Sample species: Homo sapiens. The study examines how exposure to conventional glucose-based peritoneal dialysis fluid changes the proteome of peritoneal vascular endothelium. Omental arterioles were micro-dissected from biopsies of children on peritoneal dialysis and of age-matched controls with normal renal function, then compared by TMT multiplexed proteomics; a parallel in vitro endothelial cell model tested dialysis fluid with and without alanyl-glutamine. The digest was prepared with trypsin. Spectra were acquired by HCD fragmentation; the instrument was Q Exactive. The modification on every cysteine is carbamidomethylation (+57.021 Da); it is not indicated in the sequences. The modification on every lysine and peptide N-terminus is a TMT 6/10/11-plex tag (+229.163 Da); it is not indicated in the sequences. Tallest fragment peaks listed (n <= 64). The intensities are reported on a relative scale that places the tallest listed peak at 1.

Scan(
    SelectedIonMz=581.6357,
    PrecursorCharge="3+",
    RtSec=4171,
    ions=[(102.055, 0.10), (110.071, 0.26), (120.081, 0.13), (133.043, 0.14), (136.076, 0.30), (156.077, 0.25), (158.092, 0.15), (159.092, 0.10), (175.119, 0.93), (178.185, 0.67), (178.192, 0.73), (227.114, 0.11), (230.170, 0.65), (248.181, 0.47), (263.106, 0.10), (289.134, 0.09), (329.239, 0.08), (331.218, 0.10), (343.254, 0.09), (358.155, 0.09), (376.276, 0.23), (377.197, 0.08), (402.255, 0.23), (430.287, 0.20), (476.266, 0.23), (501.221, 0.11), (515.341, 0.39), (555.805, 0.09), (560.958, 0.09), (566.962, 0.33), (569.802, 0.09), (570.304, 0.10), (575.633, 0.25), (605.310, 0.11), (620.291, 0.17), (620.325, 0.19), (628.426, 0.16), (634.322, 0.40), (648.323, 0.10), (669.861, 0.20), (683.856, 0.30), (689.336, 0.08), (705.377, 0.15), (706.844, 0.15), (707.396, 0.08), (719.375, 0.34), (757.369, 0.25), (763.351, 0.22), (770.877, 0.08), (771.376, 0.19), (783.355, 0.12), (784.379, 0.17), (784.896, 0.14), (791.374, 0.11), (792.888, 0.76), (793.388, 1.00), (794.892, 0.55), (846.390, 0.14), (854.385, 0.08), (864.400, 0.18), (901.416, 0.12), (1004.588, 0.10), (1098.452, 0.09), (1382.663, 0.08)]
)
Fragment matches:
* 175.119 = y1 +R
* 377.197 = y3 +AM
* 476.266 = y4 +V
* 605.310 = y5 +E
* 501.221 = y9++
* 706.844 = y13++
* 331.218 = b1 +T
* 402.255 = b2 +A
* 515.341 = b3 +L
* 628.426 = b4 +I
* 158.092 = y1-NH3
* 289.134 = y2-NH3
* 1098.452 = y10-NH3
* 575.633 = precursor-H2O+++
* 102.055 = imm(E)
* 230.170 = whole tag
Proposed peptide: TALINSTGEEVAMR + a sodium ion in place of a proton (+21.982 Da) (site open) - 90%
Source protein: Prelamin-A/C (LMNA, P02545); Position in protein: 528-541; Taxon: Homo sapiens; Neutral mass: 1741.885 Da